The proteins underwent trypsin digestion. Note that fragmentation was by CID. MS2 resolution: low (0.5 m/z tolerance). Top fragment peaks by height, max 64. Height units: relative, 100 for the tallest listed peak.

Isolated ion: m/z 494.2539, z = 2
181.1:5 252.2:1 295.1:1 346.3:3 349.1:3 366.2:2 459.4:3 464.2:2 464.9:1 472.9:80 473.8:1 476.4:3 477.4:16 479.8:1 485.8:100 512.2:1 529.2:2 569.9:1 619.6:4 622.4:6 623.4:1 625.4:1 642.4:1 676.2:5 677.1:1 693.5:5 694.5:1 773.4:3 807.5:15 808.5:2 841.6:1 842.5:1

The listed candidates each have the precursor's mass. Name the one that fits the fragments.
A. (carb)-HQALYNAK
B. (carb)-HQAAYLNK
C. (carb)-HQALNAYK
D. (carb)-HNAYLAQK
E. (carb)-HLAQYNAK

The answer is (carb)-HNAYLAQK, option D.

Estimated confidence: very likely, 85%
Annotation: 181.1: b1, 346.3: y3, 349.1: b3-NH3, 459.4: y4, 622.4: y5, 623.4: y5 isotope, 693.5: y6, 694.5: y6 isotope, 807.5: y7, 808.5: y7 isotope